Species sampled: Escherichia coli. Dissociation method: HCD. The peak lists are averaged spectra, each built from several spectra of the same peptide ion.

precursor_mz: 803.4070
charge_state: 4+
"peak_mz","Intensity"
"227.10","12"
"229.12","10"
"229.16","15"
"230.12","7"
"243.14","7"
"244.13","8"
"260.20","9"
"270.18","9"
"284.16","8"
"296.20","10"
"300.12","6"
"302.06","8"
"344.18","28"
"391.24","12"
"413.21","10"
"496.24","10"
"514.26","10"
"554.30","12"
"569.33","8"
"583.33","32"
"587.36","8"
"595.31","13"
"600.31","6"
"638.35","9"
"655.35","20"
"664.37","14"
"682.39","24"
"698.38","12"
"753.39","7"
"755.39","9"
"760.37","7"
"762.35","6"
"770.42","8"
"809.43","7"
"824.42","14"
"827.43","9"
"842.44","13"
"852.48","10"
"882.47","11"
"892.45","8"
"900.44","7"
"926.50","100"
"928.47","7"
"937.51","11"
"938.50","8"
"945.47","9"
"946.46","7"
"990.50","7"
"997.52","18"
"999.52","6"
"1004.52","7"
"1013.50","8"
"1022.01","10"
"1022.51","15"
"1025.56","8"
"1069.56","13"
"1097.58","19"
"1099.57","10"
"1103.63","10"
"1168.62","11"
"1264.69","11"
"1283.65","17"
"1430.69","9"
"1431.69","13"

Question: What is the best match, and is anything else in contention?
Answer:
1) AVVEGLEGSLNVPVSETVM[Oxidation]WTNNITYMLK (highly likely)

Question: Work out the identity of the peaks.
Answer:
260.20  y2
391.24  y3
554.30  y4
655.35  y5
882.47  y7
1097.58  y9
1283.65  y10
1430.69  y11
1022.01  y17(2+)
270.18  b3
569.33  b6
698.38  b7
755.39  b8
842.44  b9
1069.56  b11
1168.62  b12
1013.50  y17-17(2+)
824.42  b9-18
937.51  b10-18
284.16  internal-PVS
296.20  internal-VPV
413.21  internal-PVSE
514.26  internal-PVSET
938.50  b10-18 13C
1022.51  y17(2+) 13C
1431.69  y11 13C

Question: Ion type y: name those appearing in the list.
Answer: y2, y3, y4, y5, y7, y9, y10, y11 and y17.